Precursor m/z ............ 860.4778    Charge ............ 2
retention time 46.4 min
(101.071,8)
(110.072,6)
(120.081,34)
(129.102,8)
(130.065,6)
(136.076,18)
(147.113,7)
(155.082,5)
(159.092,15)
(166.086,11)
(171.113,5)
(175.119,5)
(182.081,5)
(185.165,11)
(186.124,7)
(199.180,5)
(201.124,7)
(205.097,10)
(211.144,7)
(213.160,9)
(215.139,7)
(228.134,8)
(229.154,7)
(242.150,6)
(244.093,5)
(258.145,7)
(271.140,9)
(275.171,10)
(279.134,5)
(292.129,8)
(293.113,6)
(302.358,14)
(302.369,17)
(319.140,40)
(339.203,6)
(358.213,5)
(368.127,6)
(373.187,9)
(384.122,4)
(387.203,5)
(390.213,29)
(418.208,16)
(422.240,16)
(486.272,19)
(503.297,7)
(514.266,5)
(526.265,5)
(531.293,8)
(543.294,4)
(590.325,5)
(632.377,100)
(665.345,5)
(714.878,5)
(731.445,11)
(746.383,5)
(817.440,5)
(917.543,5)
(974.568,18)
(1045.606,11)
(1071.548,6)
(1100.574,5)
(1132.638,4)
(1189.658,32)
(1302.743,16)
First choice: FGNVLGSAGSVVPLFQK - 0.99
PTMs: none; Formula: C80H126N20O22; Error: +3.2 ppm; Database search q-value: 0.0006; Neutral mass: 1718.941 Da; Order not shown by the fragments: F1-G2, S10-V11, P13-L14
Fragment ions: imm(Q) at 101.071 | imm(F) at 120.081 | y1-H2O+ at 129.102 | y1+ at 147.113 | int. LG at 171.113 | int. VL-CO at 185.165 | b2+ at 205.097 | int. PL at 211.144 | int. VL at 213.160 | y2-NH3+ at 258.145 | int. GNV at 271.140 | y2+ at 275.171 | b3+ at 319.140 | int. PLF at 358.213 | a4+ at 390.213 | b4+ at 418.208 | y3+ at 422.240 | int. PLFQ at 486.272 | a5+ at 503.297 | b5-NH3+ at 514.266 | b5+ at 531.293 | y5+ at 632.377 | y6+ at 731.445 | b8+ at 746.383 | y8+ at 917.543 | y9+ at 974.568 | y10+ at 1045.606 | b12-NH3+ at 1071.548 | y11+ at 1132.638 | y12+ at 1189.658 | y13+ at 1302.743

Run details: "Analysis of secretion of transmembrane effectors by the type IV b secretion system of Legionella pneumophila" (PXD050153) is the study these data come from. The sample derives from Legionella pneumophila. Proteolysis: trypsin. Measured on Q Exactive (HCD).